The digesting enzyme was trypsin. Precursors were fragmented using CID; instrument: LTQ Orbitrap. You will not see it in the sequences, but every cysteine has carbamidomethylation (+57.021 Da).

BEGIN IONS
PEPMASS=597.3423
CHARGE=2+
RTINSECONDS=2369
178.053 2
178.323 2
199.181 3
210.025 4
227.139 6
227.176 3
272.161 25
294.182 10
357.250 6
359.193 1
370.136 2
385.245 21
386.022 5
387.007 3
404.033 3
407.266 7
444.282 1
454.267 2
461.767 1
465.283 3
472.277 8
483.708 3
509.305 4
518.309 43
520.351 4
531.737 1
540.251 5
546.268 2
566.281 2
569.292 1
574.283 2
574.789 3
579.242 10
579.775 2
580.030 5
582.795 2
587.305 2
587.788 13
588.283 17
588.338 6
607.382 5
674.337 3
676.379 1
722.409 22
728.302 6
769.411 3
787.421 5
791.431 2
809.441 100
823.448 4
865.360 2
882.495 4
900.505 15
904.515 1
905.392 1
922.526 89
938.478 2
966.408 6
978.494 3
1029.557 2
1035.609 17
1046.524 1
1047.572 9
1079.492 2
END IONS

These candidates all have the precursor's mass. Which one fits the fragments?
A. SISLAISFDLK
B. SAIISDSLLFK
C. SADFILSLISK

B, i.e. SAIISDSLLFK. Looking at matched b and y ions, we get 3 for A, 18 for B and 3 for C.

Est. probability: 0.99
Peak identities: [(294.18, "y2 +FK"), (407.27, "y3 +L"), (520.35, "y4 +L"), (607.38, "y5 +S"), (722.41, "y6 +D"), (809.44, "y7 +S"), (922.53, "y8 +I"), (461.77, "y8 2+"), (1035.61, "y9 +I"), (518.31, "y9 2+"), (272.16, "b3 +SAI"), (385.25, "b4 +I"), (472.28, "b5 +S"), (587.31, "b6 +D"), (674.34, "b7 +S"), (787.42, "b8 +L"), (900.51, "b9 +L"), (1047.57, "b10 +F"), (791.43, "y7-H2O"), (904.52, "y8-H2O"), (509.31, "y9-H2O 2+"), (454.27, "b5-H2O"), (569.29, "b6-H2O"), (769.41, "b8-H2O"), (882.50, "b9-H2O"), (1029.56, "b10-H2O"), (357.25, "a4"), (444.28, "a5"), (588.34, "prec-H2O 2+"), (199.18, "internal-II-CO"), (227.18, "internal-II")]